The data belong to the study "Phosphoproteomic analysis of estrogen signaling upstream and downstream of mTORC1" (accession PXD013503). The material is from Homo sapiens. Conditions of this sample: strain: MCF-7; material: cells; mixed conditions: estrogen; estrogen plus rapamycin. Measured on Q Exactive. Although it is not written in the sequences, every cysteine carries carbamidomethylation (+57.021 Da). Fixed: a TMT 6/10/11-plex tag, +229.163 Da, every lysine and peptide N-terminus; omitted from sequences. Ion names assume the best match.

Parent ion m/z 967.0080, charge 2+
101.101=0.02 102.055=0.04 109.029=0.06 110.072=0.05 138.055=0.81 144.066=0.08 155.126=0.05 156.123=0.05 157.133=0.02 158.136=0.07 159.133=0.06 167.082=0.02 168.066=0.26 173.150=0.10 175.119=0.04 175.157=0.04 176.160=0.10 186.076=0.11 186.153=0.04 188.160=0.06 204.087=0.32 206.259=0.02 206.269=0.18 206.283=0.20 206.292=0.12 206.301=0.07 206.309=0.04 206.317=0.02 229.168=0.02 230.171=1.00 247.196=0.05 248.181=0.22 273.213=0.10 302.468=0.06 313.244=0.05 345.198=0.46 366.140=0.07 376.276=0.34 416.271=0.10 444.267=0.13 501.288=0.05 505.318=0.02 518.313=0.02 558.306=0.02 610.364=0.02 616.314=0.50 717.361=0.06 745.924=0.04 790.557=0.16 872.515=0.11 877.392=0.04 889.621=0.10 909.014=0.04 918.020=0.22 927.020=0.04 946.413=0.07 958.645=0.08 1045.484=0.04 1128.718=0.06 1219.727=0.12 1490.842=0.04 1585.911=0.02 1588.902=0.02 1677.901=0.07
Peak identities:
* 230.17 = tag ion
* 616.31 = b4
* 345.20 = b1
* 376.28 = y1
* 918.02 = precursor-98^2
* 790.56 = y3
* 444.27 = b2
* 1219.73 = y7-98
* 416.27 = a2
* 889.62 = y4
* 958.65 = y5-98
* 946.41 = b7-98
* 717.36 = b5
* 501.29 = b3
* 1045.48 = b8-98
* 1490.84 = y10-98
* 745.92 = y10-98^2
* 877.39 = b6
* 610.36 = y7-98^2
Matches:
1. DVGDTCS[+79.9663]VGKK: almost certain
Modifications: phosphorylation on S7
Mass error: +0.9 ppm
Share of listed intensity explained: 47%
Backbone bonds with an ion: 9 of 10
Protein match: Lysine-rich nucleolar protein 1 (KNOP1, Q1ED39)
Species: Homo sapiens
Precursor neutral mass: 1932.001 Da
Residues whose order the peaks leave open: G9-K10